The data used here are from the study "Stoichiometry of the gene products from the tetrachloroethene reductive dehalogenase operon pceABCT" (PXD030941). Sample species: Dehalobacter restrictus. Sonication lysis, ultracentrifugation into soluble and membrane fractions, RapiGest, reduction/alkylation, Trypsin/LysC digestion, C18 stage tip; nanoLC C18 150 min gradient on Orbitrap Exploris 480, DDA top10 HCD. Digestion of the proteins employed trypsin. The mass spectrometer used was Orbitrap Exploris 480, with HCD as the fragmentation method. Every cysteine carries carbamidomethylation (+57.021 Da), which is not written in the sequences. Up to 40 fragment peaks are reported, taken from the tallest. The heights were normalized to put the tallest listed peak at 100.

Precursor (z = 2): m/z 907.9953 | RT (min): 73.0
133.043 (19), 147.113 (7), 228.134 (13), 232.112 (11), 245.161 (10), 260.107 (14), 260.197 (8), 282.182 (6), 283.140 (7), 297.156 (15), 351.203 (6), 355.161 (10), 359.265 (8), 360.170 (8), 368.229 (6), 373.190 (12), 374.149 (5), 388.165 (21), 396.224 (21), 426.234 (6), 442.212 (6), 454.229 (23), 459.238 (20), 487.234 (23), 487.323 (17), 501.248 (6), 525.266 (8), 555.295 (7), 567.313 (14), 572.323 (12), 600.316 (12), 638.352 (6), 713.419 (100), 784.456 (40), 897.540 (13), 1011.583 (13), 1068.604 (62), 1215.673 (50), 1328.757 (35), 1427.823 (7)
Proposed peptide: GGLCVLFGNLAPEGAVIK 0.99
Chemical formula: C82H135N21O23S; Share of listed intensity explained: 87%; Cleavages seen: 13 of 17; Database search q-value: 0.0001; Protein's organism: Dehalobacter restrictus; Observed mass: 1813.976 Da
Fragment assignments: 133.043 (immonium C(cam)), 147.113 (y(1)), 228.134 (b(3)), 232.112 (internal-CV-CO), 260.107 (internal-CV), 260.197 (y(2)), 282.182 (internal-LAP), 355.161 (internal-APEG), 359.265 (y(3)), 360.170 (a(4)), 373.190 (internal-LCV), 388.165 (b(4)), 396.224 (internal-NLAP), 454.229 (internal-PEGAV), 459.238 (a(5)), 487.234 (b(5)), 487.323 (y(5)), 567.313 (internal-PEGAVI), 572.323 (a(6)), 600.316 (b(6)), 713.419 (y(7)), 784.456 (y(8)), 897.540 (y(9)), 1011.583 (y(10)), 1068.604 (y(11)), 1215.673 (y(12)), 1328.757 (y(13)), 1427.823 (y(14))